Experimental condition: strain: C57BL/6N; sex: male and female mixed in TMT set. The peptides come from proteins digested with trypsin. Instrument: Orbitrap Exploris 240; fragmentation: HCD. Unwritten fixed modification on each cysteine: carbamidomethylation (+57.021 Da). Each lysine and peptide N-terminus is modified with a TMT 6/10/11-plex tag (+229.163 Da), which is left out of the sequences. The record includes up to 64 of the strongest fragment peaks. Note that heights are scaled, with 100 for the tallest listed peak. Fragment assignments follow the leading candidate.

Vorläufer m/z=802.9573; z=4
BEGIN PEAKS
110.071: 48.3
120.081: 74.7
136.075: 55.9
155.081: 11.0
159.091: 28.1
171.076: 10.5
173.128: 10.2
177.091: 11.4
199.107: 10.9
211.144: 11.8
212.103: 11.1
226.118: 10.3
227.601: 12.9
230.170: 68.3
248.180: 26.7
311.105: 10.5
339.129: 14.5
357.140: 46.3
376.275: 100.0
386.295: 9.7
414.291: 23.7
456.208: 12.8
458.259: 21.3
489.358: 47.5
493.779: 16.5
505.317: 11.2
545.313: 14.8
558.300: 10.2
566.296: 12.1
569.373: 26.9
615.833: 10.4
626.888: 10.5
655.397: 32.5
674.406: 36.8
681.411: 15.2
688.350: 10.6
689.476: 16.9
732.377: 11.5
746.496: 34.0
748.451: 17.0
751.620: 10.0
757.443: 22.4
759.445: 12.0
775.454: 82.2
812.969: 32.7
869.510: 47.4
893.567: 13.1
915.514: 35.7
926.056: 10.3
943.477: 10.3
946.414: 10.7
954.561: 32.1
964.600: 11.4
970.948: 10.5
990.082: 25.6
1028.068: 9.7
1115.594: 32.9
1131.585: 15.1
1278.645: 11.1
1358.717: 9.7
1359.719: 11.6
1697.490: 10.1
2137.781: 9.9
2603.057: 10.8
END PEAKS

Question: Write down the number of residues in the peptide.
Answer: Residues: 25.

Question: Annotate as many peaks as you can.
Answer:
* 376.275 = y1 +K
* 681.411 = y4 +SAF
* 569.373 = y6++ +KV
* 626.888 = y7++ +D
* 655.397 = y8++ +G
* 748.451 = y10++ +SV
* 812.969 = y11++ +E
* 869.510 = y12++ +I
* 926.056 = y13++ +I
* 954.561 = y14++ +G
* 990.082 = y15++ +A
* 414.291 = b2 +AL
* 674.406 = b4 +PY
* 775.454 = b5 +T
* 1131.585 = b9
* 1358.717 = b12 +VAG
* 757.443 = b5-H2O
* 386.295 = a2
* 155.081 = internal PG
* 199.107 = internal TP
* 211.144 = internal LP
* 357.140 = internal PGSD
* 456.208 = internal PGSDV
* 120.081 = immonium F
* 136.075 = immonium Y
* 230.170 = tag ion
* 1359.719 = b12 M+1

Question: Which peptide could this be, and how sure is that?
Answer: ALPYTPGSDVAGIIESVGDKVSAFK
Match probability: 0.99

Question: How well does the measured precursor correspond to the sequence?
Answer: Theoretical m/z = 802.9573, thus error = 0.0 ppm.

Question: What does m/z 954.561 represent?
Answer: m/z 954.561: y14++, the last 14 residues (GIIESVGDKVSAFK), charge 2+.

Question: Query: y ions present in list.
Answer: y1, y4, y6, y7, y8, y10, y11, y12, y13, y14 and y15.

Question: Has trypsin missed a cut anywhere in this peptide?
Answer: 1; cleavage was missed after K20.